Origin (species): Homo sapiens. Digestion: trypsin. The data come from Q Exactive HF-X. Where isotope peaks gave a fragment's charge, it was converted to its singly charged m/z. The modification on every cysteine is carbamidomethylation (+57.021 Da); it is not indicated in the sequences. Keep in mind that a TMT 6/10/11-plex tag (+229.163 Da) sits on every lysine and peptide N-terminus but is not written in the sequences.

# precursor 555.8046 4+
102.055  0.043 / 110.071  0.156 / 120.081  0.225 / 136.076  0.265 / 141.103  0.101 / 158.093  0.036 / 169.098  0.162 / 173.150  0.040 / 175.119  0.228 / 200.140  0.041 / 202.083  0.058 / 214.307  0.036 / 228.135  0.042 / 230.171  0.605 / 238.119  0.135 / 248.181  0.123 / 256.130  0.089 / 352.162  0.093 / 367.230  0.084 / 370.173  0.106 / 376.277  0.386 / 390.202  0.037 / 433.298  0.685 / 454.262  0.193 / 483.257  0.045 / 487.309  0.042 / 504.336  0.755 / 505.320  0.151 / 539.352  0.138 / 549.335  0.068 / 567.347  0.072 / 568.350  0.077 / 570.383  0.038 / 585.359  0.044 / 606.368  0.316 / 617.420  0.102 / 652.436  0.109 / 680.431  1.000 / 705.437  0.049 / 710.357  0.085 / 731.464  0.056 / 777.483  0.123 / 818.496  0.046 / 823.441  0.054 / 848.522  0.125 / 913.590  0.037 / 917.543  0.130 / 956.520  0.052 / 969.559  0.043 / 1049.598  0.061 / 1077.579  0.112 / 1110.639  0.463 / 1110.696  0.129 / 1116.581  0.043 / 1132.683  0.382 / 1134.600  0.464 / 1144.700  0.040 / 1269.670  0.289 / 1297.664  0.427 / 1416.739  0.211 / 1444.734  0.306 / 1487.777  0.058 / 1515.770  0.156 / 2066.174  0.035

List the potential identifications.
CSNEKGYFAVTEK, 99%

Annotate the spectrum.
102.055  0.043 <E immonium> / 110.071  0.156 <?> / 120.081  0.225 <F immonium> / 136.076  0.265 <Y immonium> / 141.103  0.101 <?> / 158.093  0.036 <?> / 169.098  0.162 <?> / 173.150  0.040 <?> / 175.119  0.228 <?> / 200.140  0.041 <?> / 202.083  0.058 <?> / 214.307  0.036 <?> / 228.135  0.042 <?> / 230.171  0.605 <intact tag> / 238.119  0.135 <?> / 248.181  0.123 <?> / 256.130  0.089 <?> / 352.162  0.093 <?> / 367.230  0.084 <?> / 370.173  0.106 <?> / 376.277  0.386 <y1> / 390.202  0.037 <b1> / 433.298  0.685 <?> / 454.262  0.193 <?> / 483.257  0.045 <?> / 487.309  0.042 <y2-H2O> / 504.336  0.755 <?> / 505.320  0.151 <y2> / 539.352  0.138 <?> / 549.335  0.068 <?> / 567.347  0.072 <?> / 568.350  0.077 <?> / 570.383  0.038 <?> / 585.359  0.044 <?> / 606.368  0.316 <y3> / 617.420  0.102 <?> / 652.436  0.109 <?> / 680.431  1.000 <?> / 705.437  0.049 <y4> / 710.357  0.085 <?> / 731.464  0.056 <?> / 777.483  0.123 <?> / 818.496  0.046 <?> / 823.441  0.054 <?> / 848.522  0.125 <?> / 913.590  0.037 <?> / 917.543  0.130 <?> / 956.520  0.052 <?> / 969.559  0.043 <?> / 1049.598  0.061 <?> / 1077.579  0.112 <b5> / 1110.639  0.463 <?> / 1110.696  0.129 <?> / 1116.581  0.043 <b6-H2O> / 1132.683  0.382 <?> / 1134.600  0.464 <b6> / 1144.700  0.040 <?> / 1269.670  0.289 <a7> / 1297.664  0.427 <b7> / 1416.739  0.211 <a8> / 1444.734  0.306 <b8> / 1487.777  0.058 <a9> / 1515.770  0.156 <b9> / 2066.174  0.035 <?>

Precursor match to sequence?
Using the theoretical m/z of 555.8039, one obtains an error of +1.3 ppm.

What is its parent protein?
Protein flightless-1 homolog (FLII, Q13045), residues 1169 to 1181.